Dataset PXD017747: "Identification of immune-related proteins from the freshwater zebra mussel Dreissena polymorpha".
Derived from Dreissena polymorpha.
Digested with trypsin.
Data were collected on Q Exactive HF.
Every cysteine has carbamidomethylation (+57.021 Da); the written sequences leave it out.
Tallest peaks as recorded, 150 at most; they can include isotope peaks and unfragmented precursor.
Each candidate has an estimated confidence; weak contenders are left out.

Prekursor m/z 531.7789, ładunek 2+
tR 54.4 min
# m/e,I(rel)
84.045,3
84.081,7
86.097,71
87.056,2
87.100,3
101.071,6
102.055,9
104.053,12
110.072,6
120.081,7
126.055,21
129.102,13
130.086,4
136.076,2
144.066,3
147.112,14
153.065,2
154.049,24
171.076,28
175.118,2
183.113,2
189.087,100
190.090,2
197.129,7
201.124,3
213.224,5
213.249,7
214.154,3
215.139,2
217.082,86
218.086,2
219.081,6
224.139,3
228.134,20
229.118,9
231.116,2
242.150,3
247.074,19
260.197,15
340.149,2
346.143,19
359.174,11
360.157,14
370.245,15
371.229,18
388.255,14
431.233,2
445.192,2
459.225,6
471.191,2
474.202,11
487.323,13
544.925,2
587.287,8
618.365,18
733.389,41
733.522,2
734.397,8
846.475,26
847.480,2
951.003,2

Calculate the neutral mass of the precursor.
1061.543 Da, which is the difference m/z − 1.00728 multiplied by 2.

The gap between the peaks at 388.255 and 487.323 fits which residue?
Observed 99.068, residue mass 99.068, matched to valine (V).

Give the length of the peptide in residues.
Residues: 9.

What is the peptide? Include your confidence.
SEIDMVQIK
Confidence: almost certain

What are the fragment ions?
189.087: a2; 217.082: b2; 86.097: imm. L/I; 733.389: y6; 846.475: y7; 228.134: int VQ; 346.143: int DMV; 247.074: int DM; 618.365: y5; 371.229: y3-NH3; 260.197: y2; 370.245: y3-H2O; 388.255: y3; 147.112: y1; 360.157: int IDM; 487.323: y4; 129.102: y1-H2O; 104.053: imm. M; 359.174: int MVQ; 474.202: int DMVQ; 229.118: int ID; 102.055: imm. E; 734.397: y6 isotope; 84.081: imm. K-NH3; 101.071: imm. Q; 219.081: int DM-CO; 459.225: int IDMV; 130.086: y1-NH3; 242.150: int QI; 84.045: imm. E-H2O; 87.100: imm. L/I isotope; 201.124: int ID-CO; 214.154: int QI-CO; 847.480: y7 isotope; 190.090: a2 isotope; 218.086: b2 isotope; 445.192: b4; 231.116: int MV

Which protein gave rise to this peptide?
Annexin (DPMN_036553, A0A9D4MBQ8), residues 383 to 391 (other genes whose proteins hold it: 2).

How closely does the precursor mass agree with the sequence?
Theory gives m/z 531.7786; the error is then +0.5 ppm.

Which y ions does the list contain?
y1, y2, y3, y4, y5, y6 and y7.

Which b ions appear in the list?
b2 and b4.